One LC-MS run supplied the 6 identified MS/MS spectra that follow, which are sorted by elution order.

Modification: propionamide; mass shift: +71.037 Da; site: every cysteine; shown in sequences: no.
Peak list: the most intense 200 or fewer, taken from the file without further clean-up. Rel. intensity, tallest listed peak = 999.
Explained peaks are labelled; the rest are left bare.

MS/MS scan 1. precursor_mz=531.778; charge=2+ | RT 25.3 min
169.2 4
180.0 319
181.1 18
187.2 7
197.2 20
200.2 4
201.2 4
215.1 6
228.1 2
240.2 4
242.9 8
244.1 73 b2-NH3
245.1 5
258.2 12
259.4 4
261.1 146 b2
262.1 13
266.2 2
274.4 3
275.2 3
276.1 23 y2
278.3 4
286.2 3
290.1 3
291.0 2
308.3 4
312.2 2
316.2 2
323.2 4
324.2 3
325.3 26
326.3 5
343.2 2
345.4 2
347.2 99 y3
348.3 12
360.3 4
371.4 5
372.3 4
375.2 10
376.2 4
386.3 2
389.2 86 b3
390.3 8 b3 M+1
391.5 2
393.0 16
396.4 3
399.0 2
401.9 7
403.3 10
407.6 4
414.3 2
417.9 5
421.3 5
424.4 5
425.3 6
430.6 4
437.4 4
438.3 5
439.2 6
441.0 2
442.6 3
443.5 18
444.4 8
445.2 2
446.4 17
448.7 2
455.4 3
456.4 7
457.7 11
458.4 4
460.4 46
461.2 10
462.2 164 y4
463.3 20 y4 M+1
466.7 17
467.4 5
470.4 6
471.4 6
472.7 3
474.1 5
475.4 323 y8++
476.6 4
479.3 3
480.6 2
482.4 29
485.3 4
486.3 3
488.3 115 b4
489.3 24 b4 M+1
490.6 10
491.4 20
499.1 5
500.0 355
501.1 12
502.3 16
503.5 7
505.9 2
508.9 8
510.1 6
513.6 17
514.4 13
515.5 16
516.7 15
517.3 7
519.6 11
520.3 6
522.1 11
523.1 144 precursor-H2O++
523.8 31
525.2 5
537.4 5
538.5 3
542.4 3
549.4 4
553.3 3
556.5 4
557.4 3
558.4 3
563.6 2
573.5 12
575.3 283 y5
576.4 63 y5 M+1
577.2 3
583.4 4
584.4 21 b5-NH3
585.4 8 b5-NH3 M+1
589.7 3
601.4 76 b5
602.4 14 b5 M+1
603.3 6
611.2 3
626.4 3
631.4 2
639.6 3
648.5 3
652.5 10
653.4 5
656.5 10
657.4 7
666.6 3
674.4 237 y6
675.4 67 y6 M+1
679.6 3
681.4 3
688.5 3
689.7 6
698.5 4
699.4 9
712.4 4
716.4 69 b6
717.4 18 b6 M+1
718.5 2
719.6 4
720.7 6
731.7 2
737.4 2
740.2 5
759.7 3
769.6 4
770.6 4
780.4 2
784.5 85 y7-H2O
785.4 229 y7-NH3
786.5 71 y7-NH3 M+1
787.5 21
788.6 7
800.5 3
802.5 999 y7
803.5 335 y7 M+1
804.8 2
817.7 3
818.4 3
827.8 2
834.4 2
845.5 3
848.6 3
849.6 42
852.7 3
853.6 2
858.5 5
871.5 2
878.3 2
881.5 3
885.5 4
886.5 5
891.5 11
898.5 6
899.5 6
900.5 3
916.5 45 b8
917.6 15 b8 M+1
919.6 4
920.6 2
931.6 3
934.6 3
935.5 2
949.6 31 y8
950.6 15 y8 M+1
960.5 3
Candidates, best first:
* LM[Oxidation]QVLDAEK [99%]

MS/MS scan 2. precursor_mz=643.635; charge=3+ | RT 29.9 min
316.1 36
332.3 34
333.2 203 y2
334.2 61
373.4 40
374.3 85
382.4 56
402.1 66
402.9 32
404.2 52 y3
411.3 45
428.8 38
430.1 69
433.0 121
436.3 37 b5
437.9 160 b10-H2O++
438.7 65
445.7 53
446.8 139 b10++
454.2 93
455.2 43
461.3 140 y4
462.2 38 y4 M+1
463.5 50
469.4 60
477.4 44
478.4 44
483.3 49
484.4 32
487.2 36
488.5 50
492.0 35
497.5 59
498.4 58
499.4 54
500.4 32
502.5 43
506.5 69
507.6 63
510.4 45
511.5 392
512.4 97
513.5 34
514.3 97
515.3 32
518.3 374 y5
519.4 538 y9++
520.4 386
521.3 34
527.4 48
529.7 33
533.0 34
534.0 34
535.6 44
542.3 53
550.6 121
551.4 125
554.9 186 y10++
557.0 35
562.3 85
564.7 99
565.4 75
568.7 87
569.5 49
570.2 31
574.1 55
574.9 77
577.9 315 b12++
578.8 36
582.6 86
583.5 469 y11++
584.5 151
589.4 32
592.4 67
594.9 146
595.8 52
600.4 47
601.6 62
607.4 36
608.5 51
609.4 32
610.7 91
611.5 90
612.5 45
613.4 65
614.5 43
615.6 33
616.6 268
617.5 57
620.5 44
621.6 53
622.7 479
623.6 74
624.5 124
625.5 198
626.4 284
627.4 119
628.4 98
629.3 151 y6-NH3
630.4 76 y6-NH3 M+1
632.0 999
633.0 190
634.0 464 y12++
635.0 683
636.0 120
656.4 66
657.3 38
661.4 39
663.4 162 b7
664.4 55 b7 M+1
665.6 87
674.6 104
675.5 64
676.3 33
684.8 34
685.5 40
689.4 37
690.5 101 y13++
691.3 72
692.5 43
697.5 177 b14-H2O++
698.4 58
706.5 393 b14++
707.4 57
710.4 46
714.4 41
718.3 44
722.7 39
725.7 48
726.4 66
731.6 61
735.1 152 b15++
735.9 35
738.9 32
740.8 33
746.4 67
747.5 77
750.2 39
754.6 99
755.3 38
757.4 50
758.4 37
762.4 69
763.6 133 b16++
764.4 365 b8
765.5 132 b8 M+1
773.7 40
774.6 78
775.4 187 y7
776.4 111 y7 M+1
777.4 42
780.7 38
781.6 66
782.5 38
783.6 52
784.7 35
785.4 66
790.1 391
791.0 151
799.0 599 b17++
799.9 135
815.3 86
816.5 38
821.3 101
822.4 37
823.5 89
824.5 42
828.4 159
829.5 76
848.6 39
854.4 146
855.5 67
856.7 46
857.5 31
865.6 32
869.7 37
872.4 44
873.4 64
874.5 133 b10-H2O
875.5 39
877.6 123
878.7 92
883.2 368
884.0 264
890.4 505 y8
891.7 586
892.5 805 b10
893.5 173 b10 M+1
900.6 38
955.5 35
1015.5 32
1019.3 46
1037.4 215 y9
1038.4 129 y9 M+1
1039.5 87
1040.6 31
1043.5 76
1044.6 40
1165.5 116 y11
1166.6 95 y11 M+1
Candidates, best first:
* AGHVANLTGAM[Oxidation]DEQGGAWK [99%]

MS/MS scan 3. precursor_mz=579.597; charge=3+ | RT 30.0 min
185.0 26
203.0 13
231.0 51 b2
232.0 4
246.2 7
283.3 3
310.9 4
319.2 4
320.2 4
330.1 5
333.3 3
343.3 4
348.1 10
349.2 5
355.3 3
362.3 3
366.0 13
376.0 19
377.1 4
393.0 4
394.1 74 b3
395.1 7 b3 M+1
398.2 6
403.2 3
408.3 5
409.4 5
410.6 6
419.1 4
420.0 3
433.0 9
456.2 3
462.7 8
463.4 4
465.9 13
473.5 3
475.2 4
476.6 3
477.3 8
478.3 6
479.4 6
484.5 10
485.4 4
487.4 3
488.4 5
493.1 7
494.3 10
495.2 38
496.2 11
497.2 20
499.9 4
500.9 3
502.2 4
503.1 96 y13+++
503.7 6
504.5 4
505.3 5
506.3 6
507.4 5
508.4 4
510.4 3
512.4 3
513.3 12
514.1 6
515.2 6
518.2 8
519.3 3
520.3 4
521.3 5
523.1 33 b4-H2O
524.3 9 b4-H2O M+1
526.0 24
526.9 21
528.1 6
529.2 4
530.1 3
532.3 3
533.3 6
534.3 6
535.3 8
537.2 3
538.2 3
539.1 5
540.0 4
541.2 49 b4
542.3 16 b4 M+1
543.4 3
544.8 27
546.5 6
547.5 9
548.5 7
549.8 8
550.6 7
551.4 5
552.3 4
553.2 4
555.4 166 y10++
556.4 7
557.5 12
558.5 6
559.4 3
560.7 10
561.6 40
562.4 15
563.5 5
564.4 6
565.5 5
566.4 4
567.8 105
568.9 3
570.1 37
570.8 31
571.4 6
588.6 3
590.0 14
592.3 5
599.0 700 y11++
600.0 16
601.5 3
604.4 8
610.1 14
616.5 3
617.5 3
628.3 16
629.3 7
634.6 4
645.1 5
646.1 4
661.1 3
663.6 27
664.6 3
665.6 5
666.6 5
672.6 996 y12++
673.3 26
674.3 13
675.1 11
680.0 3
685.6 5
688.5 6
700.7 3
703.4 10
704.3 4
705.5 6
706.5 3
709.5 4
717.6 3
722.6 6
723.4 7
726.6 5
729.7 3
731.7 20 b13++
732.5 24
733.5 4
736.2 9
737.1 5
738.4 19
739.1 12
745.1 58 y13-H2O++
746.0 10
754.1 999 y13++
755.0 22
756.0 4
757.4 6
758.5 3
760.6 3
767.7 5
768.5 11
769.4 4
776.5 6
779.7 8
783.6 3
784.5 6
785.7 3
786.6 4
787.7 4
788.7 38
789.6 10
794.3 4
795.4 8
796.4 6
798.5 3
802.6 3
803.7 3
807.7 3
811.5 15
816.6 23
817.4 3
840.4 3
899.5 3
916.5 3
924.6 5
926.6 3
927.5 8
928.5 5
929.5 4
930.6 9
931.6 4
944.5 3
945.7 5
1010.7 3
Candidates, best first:
* DDYFSGQSQSSPYKK [90%]

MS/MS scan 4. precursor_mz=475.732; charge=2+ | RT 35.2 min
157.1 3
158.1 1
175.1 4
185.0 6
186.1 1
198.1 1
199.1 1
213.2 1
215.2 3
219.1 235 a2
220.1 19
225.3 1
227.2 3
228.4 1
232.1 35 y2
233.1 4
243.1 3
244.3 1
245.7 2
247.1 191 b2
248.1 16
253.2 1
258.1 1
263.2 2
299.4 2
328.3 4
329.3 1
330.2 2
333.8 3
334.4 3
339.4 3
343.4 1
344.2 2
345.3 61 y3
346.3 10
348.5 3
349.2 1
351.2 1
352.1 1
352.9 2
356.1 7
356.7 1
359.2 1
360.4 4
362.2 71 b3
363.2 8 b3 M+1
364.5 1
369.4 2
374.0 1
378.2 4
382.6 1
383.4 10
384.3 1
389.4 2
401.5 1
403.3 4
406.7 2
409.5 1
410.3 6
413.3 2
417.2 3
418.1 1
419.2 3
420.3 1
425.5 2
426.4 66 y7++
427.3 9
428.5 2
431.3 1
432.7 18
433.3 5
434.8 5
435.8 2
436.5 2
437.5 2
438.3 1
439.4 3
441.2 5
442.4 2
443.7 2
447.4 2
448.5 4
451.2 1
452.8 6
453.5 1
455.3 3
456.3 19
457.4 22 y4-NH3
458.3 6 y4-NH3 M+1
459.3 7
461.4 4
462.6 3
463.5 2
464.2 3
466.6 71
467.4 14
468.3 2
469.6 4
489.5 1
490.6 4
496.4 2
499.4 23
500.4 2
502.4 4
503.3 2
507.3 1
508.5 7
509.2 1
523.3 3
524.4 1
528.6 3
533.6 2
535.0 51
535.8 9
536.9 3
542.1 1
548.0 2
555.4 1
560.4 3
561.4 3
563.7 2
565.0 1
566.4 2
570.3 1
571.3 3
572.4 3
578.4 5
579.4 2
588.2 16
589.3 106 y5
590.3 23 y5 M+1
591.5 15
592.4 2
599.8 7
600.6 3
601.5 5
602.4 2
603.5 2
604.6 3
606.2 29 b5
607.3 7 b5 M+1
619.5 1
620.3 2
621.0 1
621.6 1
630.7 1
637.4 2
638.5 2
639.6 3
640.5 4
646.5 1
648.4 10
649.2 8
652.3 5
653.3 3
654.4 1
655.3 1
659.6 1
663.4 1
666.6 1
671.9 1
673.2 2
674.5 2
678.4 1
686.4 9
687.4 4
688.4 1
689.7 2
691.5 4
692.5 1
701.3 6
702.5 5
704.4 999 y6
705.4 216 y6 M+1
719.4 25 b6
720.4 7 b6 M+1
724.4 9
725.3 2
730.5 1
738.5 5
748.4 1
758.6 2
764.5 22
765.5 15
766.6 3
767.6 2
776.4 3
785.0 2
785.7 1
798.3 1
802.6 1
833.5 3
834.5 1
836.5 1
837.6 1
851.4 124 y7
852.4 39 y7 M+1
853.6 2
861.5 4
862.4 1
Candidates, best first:
* VFDDELGR [99%]

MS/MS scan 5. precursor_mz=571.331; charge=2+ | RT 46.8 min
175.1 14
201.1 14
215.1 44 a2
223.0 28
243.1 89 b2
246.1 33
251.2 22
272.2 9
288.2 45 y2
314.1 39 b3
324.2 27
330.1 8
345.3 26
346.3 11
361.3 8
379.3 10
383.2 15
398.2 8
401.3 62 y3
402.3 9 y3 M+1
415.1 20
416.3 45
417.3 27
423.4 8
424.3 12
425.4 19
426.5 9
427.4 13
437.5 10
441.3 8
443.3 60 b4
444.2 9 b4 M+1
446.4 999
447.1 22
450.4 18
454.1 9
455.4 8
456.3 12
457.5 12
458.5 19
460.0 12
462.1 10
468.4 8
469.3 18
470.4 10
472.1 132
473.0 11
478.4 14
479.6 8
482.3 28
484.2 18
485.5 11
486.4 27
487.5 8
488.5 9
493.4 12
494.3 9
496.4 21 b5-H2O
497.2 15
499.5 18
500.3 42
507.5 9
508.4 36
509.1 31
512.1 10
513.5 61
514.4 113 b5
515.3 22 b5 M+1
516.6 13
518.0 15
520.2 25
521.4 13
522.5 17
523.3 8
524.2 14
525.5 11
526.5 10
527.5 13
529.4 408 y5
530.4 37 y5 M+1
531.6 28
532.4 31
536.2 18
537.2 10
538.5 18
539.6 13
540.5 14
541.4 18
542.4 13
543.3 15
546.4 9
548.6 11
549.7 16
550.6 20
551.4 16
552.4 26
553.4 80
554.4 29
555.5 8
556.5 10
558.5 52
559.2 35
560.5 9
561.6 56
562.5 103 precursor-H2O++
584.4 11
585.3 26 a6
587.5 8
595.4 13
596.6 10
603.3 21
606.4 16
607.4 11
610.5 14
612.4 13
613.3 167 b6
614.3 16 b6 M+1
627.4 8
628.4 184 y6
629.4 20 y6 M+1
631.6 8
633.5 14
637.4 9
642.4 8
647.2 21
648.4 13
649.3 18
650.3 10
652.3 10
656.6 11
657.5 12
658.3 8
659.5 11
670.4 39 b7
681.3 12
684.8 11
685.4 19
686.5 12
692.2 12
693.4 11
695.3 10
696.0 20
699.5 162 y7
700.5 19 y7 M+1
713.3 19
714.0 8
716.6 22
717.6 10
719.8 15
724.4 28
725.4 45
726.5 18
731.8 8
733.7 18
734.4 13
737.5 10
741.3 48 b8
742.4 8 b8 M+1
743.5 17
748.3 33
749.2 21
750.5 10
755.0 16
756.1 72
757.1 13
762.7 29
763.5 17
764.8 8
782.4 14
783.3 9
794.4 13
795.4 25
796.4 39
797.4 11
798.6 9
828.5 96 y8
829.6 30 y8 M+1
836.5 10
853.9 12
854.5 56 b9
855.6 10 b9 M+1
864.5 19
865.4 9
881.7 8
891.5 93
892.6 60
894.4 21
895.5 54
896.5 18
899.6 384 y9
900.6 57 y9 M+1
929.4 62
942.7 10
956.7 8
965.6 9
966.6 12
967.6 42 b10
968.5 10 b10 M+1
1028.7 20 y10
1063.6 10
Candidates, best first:
* IEAEAVGALIR [99%]

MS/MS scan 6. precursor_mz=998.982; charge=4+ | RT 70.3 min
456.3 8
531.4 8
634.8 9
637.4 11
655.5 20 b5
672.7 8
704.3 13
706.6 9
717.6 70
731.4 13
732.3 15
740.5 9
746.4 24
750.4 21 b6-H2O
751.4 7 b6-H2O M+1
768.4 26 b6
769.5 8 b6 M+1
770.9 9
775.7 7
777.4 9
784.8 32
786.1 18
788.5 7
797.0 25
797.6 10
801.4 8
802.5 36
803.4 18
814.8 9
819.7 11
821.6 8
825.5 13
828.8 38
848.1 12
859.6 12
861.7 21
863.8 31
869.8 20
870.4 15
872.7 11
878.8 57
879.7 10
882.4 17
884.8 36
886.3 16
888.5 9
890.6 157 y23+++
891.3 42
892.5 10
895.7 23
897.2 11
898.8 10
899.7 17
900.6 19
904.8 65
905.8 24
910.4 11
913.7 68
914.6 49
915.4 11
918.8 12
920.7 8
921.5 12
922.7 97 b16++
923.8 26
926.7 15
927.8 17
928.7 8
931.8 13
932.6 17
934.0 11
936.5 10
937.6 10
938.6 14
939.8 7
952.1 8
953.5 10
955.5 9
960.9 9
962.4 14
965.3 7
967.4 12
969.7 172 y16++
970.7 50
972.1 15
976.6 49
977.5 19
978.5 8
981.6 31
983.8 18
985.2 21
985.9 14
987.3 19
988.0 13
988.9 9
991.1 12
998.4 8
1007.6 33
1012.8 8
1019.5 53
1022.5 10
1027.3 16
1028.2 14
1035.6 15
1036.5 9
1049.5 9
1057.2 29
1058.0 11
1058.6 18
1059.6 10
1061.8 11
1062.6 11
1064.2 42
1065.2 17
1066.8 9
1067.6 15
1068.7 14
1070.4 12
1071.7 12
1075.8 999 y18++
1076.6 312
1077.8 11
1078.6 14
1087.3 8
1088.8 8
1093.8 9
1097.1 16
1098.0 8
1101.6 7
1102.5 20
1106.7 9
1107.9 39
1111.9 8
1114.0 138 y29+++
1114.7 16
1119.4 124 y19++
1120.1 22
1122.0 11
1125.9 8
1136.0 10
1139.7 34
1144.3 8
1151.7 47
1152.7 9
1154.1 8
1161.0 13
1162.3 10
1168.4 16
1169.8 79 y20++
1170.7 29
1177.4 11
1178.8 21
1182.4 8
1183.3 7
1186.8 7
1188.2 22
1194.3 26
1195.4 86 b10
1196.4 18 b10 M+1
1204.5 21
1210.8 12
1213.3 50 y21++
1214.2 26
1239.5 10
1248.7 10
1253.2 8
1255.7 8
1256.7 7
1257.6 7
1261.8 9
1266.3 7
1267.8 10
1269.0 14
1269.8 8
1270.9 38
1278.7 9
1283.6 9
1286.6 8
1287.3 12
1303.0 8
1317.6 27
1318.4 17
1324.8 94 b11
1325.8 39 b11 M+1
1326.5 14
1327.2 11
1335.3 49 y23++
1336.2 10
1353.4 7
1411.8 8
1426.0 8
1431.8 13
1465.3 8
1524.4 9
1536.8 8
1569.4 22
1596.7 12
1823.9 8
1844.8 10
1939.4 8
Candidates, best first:
* SYYQILGLEKEPFSTSPDPDFFYQSQEHQAALTR [99%]

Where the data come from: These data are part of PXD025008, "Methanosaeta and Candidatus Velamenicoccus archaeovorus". Metaproteomics of a methanogenic limonene-degrading enrichment culture containing Methanosaeta and the Omnitrophica (OP3) epibiont Candidatus Velamenicoccus archaeovorus, to study its predatory metabolism. Two replicate cultures were split by differential centrifugation into three cell fractions (10kS cells, 100S aggregates, 100S cells), each separated by SDS-PAGE into 10 gel slices. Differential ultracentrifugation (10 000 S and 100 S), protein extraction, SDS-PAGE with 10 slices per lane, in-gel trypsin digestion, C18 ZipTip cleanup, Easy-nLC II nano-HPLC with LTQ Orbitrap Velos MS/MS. Digestion protease: trypsin. Instrument: LTQ Orbitrap Velos, CID. The fragment scans are low resolution (about ±0.5 m/z).